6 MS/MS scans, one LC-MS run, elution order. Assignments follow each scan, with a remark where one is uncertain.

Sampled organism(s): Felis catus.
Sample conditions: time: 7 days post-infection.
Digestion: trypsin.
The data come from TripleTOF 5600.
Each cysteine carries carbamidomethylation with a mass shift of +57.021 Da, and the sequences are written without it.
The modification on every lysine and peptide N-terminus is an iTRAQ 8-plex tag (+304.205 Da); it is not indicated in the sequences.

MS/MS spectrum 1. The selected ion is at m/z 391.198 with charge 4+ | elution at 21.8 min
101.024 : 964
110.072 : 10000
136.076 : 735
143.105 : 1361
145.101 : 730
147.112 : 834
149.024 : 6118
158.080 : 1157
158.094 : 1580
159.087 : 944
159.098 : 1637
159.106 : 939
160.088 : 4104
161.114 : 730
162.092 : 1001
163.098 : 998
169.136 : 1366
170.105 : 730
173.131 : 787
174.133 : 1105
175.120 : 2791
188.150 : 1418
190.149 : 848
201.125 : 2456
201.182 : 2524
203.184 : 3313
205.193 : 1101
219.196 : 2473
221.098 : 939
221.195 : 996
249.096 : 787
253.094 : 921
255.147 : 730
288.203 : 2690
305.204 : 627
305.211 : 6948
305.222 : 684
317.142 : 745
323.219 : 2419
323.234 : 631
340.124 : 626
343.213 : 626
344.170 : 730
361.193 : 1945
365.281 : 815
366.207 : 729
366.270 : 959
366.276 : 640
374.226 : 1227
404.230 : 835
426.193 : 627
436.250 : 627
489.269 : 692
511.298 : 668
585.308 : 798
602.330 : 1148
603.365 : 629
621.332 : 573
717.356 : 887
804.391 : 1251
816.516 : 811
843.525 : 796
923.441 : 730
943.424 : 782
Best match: MGQHSDLQWR (very high, 99%)
Molecular formula: C60[13C]7H104N21[15N]O19S
Protein: RAN binding protein 2 (RANBP2, A0ABI7W1R7)
Organism: Felis catus
Peak labels: immonium H (110.072), y1-NH3 (158.094), y1 (175.120), intact tag (305.211), internal HSD (340.124), y2-NH3 (344.170), y2 (361.193), b1 (436.250), y4-NH3 (585.308), y4 (602.330), b3 (621.332), y5 (717.356), y6 (804.391), y7-H2O (923.441), b6-NH3 (943.424)

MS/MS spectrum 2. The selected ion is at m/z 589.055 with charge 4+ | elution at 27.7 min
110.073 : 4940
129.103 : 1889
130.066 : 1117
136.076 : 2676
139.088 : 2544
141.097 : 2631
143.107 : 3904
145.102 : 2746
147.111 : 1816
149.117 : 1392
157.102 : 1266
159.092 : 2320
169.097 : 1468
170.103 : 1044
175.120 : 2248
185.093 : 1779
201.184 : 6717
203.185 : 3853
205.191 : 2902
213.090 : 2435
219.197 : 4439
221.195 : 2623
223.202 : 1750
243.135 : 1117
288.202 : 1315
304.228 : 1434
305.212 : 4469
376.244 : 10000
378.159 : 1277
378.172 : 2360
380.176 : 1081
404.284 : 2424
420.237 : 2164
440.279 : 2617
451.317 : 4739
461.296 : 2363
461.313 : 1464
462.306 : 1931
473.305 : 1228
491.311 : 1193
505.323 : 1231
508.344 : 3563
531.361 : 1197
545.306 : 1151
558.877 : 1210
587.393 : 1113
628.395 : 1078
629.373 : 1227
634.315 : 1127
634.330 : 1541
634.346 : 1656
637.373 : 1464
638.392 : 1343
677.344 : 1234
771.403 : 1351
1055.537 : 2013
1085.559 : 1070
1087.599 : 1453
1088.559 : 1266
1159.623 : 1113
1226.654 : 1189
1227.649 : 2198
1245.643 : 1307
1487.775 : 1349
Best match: DVDHLGNWQFQEEK (high, 90%)
Molecular formula: C91[13C]14H157N27[15N]2O32
Protein: USP domain-containing protein (USP40, A0ABI8A7D2)
Organism: Felis catus
Peak labels: immonium H (110.073), immonium W (159.092), intact tag (305.212), b1 (420.237), y1 (451.317), a2 (491.311), b3 (634.330), b7 (1055.537)

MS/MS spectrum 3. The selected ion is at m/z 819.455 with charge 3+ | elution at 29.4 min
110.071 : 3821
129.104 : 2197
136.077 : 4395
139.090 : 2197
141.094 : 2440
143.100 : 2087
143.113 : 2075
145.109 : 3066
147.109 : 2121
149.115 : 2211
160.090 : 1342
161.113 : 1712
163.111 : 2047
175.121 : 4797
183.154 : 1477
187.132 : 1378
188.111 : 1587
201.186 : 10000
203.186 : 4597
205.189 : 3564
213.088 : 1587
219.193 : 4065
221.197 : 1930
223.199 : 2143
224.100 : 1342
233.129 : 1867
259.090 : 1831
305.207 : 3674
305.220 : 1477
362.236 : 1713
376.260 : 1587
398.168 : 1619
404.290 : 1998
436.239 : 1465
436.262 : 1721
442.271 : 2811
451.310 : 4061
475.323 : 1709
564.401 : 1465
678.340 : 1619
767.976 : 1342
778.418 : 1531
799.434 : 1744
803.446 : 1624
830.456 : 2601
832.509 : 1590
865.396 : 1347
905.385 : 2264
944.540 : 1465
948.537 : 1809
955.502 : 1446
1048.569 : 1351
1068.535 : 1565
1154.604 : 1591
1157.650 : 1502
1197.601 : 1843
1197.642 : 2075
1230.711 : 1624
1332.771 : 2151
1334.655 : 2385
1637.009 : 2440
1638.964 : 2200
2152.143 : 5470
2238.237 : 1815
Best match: MNQEDFQSRPILELK (low, 60%); another sequence or form (low, 40%)
Peak labels: b1 (436.262), y1 (451.310), y2 (564.401), y10^2 (767.976), b5-NH3 (905.385)

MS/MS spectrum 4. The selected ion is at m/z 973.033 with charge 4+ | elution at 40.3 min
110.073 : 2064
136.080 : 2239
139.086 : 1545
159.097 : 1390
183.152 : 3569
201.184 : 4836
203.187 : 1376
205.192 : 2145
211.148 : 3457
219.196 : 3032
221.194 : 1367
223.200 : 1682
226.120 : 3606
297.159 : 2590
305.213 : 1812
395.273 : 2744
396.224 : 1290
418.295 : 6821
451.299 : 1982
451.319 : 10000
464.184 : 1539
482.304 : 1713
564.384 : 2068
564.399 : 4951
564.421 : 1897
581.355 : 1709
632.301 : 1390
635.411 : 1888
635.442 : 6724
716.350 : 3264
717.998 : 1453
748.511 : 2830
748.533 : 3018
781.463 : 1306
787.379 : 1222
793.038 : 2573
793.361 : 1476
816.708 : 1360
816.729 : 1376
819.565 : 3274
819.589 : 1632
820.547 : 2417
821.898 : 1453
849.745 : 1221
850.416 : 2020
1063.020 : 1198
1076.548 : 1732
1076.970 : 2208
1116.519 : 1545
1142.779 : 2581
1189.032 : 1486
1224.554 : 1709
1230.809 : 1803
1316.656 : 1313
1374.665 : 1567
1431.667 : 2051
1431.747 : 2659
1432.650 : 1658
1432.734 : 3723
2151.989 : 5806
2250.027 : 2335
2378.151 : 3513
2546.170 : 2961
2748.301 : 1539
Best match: LYAESYERDPGGHDQEPQAVLSPLIAIALK (very high, 99%)
Molecular formula: C161[13C]14H278N44[15N]2O53
Protein: Phosphoglucomutase 5 (PGM5, A0ABI7ZEQ0)
Organism: Felis catus
Peak labels: immonium H (110.073), internal PQ (226.120), intact tag (305.213), internal PQAV (396.224), b1 (418.295), y1 (451.319), y2 (564.399), b2 (581.355), b14^3 (632.301), y3 (635.442), b9^2 (716.350), b16^3 (717.998), y4 (748.533), b18^3 (793.038), b19^3 (816.708), y5 (819.565), b12^2 (821.898), b20^3 (849.745), b17-NH3^2 (1116.519), y8 (1142.779), b18^2 (1189.032), b19^2 (1224.554), b8 (1316.656), b16 (2151.989)

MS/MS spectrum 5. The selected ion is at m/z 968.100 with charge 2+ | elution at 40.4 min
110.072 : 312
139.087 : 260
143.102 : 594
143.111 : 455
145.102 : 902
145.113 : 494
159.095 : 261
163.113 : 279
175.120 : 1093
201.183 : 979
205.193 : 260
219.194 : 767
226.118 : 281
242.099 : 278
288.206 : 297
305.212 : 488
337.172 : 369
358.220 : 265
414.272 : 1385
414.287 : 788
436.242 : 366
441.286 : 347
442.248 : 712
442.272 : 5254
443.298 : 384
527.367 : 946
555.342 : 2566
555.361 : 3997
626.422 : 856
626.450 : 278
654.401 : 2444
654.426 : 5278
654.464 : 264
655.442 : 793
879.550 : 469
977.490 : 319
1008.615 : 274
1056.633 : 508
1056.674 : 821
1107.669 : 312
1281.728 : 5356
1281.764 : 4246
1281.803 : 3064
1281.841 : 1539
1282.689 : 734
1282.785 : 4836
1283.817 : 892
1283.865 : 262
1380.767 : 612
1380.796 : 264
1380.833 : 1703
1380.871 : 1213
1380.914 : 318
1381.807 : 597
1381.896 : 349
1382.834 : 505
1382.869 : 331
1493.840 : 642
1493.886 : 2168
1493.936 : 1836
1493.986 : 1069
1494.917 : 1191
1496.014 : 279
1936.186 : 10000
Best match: HLVPGAPFLLQALVR (high, 90%)
Molecular formula: C85[13C]7H151N24[15N]O20
Protein: C4a anaphylatoxin (A0ABI7YU38)
Organism: Felis catus
Peak labels: immonium H (110.072), y1 (175.120), internal PGA (226.118), intact tag (305.212), a1 (414.272), y4-NH3 (441.286), b1 (442.272), a2 (527.367), b2 (555.361), a3 (626.422), b3 (654.426), b6 (879.550), y9 (1056.674), y12 (1281.764), y13 (1380.833), y14 (1493.936)

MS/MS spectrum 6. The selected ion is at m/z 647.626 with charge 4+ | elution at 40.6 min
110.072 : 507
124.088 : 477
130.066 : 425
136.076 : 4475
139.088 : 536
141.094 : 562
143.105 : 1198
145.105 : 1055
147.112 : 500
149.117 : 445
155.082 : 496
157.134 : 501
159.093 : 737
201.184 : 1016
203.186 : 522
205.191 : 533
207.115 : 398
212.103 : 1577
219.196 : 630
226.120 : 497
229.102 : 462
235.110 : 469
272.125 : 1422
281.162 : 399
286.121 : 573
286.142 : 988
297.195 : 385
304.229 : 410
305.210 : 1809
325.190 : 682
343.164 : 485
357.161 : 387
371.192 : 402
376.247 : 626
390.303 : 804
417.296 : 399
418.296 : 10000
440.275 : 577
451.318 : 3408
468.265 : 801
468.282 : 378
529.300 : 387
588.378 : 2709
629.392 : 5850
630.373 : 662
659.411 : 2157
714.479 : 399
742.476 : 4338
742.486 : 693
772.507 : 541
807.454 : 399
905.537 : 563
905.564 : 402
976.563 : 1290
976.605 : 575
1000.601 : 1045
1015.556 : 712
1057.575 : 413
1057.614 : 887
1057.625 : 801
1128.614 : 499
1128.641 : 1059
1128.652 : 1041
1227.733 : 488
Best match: IPNIYAIGDVVAGPMLAHK (very high, 99%)
Molecular formula: C105[13C]14H195N29[15N]2O30S
Protein: Dihydrolipoyl dehydrogenase (DLD, A0ABI7X6D9)
Organism: Felis catus
Peak labels: immonium H (110.072), immonium Y (136.076), internal GP (155.082), internal PN (212.103), internal AGP (226.120), internal PM (229.102), internal GDV (272.125), internal GPM (286.121), internal IGD (286.142), intact tag (305.210), internal PNI (325.190), internal AGPM (357.161), internal GDVV (371.192), a1 (390.303), b1 (418.296), y1 (451.318), y7^2 (529.300), y2 (588.378), b3 (629.392), y3 (659.411), a4 (714.479), b4 (742.476), y4 (772.507), b5 (905.537), b6 (976.563), y6 (1000.601), y7 (1057.614), y8 (1128.652), y9 (1227.733)